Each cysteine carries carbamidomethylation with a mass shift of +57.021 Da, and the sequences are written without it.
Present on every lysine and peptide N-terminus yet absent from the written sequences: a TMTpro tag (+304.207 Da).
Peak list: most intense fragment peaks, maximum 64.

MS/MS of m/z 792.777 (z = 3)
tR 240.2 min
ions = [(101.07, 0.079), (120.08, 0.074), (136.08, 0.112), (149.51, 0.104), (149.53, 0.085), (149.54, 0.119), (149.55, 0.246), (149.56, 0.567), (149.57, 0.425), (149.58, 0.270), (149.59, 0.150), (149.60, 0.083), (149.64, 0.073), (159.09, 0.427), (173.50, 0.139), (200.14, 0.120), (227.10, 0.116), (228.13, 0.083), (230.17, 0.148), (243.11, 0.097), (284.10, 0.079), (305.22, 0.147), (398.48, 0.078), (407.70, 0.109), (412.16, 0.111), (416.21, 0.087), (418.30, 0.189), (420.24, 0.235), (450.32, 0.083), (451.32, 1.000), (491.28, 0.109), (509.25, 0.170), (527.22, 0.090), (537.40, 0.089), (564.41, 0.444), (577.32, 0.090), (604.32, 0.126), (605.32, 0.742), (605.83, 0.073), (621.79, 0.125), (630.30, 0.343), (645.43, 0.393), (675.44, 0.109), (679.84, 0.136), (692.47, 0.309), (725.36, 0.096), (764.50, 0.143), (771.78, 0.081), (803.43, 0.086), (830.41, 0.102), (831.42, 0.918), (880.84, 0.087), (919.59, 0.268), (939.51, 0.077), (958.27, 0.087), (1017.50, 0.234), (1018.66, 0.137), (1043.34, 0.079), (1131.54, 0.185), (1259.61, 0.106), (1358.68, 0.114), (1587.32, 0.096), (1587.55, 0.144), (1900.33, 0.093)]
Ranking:
1. N[+0.9840]ANPEWNQVVNLQIK (near certain)
Formula: C94[13C]14H172N24[15N]4O31 | Monoisotopic mass: 2375.3094 Da | Bond coverage: 12 of 14 | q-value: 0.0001 | Protein match: Myoferlin (Myof, Q69ZN7)
Peak annotations: 101.07 = imm Q; 159.09 = imm W; 200.14 = int QV-CO; 227.10 = int PE; 228.13 = int QV; 243.11 = int NQ; 305.22 = cleaved tag; 420.24 = b1; 451.32 = y1; 491.28 = b2; 527.22 = int NPEW; 564.41 = y2; 605.32 = b3; 675.44 = y3-NH3; 692.47 = y3; 831.42 = b5; 919.59 = y5; 1017.50 = b6; 1018.66 = y6; 1131.54 = b7; 1259.61 = b8; 1358.68 = b9

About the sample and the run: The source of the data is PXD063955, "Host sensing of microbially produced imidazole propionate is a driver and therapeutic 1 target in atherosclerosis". Species sampled: Mus musculus. The digest was prepared with trypsin. Instrument used: Orbitrap Fusion. Fragmentation used: HCD.